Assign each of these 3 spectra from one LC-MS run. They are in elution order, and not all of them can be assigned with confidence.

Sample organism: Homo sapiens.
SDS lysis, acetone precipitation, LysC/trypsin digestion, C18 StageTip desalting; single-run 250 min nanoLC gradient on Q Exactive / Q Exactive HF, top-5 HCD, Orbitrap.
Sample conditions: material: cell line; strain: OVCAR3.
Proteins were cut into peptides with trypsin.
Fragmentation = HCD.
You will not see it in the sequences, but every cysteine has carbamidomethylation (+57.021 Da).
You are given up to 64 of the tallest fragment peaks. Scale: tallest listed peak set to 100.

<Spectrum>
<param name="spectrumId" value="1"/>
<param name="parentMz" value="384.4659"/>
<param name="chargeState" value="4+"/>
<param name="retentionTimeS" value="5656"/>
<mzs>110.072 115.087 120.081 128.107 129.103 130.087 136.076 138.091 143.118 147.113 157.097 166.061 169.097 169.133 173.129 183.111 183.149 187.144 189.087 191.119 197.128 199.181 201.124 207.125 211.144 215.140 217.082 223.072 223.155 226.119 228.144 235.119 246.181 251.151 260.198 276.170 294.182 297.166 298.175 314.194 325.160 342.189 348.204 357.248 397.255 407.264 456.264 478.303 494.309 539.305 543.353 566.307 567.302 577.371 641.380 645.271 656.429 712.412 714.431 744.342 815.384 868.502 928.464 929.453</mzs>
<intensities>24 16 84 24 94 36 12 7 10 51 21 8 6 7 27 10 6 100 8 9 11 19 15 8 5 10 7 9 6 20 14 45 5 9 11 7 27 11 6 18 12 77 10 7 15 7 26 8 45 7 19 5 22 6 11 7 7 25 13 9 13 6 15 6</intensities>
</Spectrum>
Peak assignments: y_1 = 147.113 | y_2 = 260.198 | y_3 = 397.255 | y_4 = 494.309 | y_5 = 641.380 | y_6 = 712.412 | y_8 = 868.502 | b_2 = 228.144 | b_3 = 342.189 | b_5 = 567.302 | y_1-H2O = 129.103 | y_1-NH3 = 130.087 | y_6-NH3^2 = 348.204 | b_3-NH3 = 325.160 | a_3 = 314.194 | a_5 = 539.305 | imm. H = 110.072 | imm. F = 120.081
Ranked matches:
* RANPQVGVAFPHIK as its M+1 isotope - 80%
* RANPQ[Deamidated]VGVAFPHIK - 10%
Either deamidation, or the instrument picked a heavier isotope.
Neutral mass: 1533.834 Da (M+1 peak)
Likely interfering peptide: VTLSEGPHHVALFK, charge 4, m/z 384.46; its peaks: b_2 = 201.124 | y_2 = 294.182 | y_3 = 407.264 | y_4 = 478.303 | y_5 = 577.371 | y_6 = 714.431

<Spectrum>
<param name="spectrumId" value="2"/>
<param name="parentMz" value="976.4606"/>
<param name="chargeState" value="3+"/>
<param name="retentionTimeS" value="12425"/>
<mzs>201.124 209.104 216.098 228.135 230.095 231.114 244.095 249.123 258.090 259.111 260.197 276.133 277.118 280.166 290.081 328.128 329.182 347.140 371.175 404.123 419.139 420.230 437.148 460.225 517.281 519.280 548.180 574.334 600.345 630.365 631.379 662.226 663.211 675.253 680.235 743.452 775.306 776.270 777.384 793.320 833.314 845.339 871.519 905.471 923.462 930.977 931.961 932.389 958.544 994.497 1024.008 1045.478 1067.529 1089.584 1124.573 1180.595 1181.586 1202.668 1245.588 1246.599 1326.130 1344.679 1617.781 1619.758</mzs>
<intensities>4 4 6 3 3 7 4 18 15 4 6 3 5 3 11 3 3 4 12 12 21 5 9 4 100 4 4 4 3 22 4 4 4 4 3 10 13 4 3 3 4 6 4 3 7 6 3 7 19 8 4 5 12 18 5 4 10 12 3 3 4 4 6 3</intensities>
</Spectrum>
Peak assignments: y_2 = 260.197 | y_3 = 420.230 | y_4 = 517.281 | y_5 = 630.365 | y_6 = 743.452 | y_7 = 871.519 | y_8 = 958.544 | y_9 = 1089.584 | y_10 = 1202.668 | y_15^2 = 930.977 | y_17^2 = 1024.008 | y_18^2 = 1067.529 | b_2 = 277.118 | b_3 = 437.148 | b_5 = 680.235 | b_6 = 793.320 | b_2-H2O = 259.111 | b_3-H2O = 419.139 | b_4-H2O = 548.180 | b_5-H2O = 662.226 | b_5-NH3 = 663.211 | b_6-H2O = 775.306 | a_2 = 249.123 | int. LS = 201.124 | int. SQ = 216.098 | int. NL = 228.135 | int. PC-CO = 230.095 | int. EN = 244.095 | int. PC = 258.090 | int. CE = 290.081 | int. SQI = 329.182 | int. MSQ = 347.140 | int. LPC = 371.175 | int. CEN = 404.123 | int. IMSQ = 460.225
Ranked matches:
* EFCENLSADCRENVIMSQILPCIK as its M+1 isotope - 90%
Elemental formula: C122H200N34O41S4
Neutral mass: 2926.360 Da (M+1 peak)

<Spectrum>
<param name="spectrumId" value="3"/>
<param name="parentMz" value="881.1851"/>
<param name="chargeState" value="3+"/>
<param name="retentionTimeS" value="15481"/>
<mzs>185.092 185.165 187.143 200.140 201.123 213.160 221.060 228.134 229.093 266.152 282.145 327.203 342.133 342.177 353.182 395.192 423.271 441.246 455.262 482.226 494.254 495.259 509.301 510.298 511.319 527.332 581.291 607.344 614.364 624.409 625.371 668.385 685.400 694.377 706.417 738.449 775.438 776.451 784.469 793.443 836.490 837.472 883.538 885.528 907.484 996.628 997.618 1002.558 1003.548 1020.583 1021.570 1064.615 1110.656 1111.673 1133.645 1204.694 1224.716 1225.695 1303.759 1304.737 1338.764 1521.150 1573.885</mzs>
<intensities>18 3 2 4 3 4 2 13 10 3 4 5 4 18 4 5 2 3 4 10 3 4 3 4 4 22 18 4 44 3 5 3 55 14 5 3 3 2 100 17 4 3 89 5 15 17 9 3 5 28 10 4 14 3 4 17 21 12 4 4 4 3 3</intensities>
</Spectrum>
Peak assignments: y_5 = 527.332 | y_6 = 614.364 | y_7 = 685.400 | y_8 = 784.469 | y_9 = 883.538 | y_10 = 996.628 | y_11 = 1110.656 | y_12 = 1225.695 | y_13 = 1338.764 | b_2 = 185.092 | b_3 = 282.145 | b_4 = 353.182 | b_5 = 482.226 | b_6 = 581.291 | b_7 = 694.377 | b_8 = 793.443 | b_9 = 907.484 | b_10 = 1020.583 | b_11 = 1133.645 | b_12 = 1204.694 | b_13 = 1303.759 | y_5-NH3 = 510.298 | y_7-NH3 = 668.385 | b_8-H2O = 775.438 | b_10-H2O = 1002.558 | b_10-NH3 = 1003.548 | int. VL-CO = 185.165 | int. NI-CO = 200.140 | int. VL = 213.160 | int. NI = 228.134 | int. PPA = 266.152 | int. LVN = 327.203 | int. PPAE = 395.192 | int. PPAEVL = 607.344
Ranked matches:
* SPPAEVLVNIIAVLN[Deamidated]NLVVASPIAAR - 90%
* SPPAEVLVNIIAVLNN[Deamidated]LVVASPIAAR - 5%
The doubt is over which residue is modified.
Elemental formula: C120H205N31O35
Error: +4.6 ppm
Neutral mass: 2640.533 Da